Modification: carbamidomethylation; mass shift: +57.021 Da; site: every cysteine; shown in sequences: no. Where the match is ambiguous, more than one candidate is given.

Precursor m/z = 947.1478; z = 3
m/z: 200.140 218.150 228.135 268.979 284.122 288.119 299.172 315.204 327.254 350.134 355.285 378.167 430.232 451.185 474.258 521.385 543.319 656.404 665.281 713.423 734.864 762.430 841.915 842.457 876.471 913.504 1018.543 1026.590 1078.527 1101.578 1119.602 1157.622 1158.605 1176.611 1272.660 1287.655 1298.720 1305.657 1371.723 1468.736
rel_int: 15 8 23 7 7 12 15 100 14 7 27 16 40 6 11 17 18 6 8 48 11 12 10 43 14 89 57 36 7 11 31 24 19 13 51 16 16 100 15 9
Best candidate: NLAVGHGLNAATGEYVDMIAEGIIDPAK, firm, 99%
PTMs: none | Elemental formula: C124H199N33O41S | Protein: Chaperonin GroEL (groL1, A0ABY3Z162) | Residues: 468-495 | Measured neutral mass: 2838.422 Da | Order taken from the database: N1-L2, V4-L8, A27-K28
Fragment matches: y2 = 218.150, y3 = 315.204, y4 = 430.232, y5 = 543.319, y6 = 656.404, y7 = 713.423, y8 = 842.457, y9 = 913.504, y10 = 1026.590, y11 = 1157.622, y12 = 1272.660, y13 = 1371.723, b2 = 228.135, b3 = 299.172, b8 = 762.430, b9 = 876.471, b10(2+) = 474.258, b11 = 1018.543, b12 = 1119.602, b13 = 1176.611, b14 = 1305.657, b15 = 1468.736, b15(2+) = 734.864, b17(2+) = 841.915, b12-H2O = 1101.578, b13-H2O = 1158.605, b14-H2O = 1287.655, a2 = 200.140, int TGE = 288.119, int GEY = 350.134, int YVD = 378.167, int TGEY = 451.185

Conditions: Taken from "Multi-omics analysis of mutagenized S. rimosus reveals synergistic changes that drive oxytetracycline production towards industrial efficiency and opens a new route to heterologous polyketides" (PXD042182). Sampled organism(s): Streptomyces rimosus subsp. rimosus. Sample conditions: material: cells. The digest was prepared with trypsin. These spectra were measured on Q Exactive HF. Processing: isotope clusters collapsed and converted to charge 1; other peaks left as measured.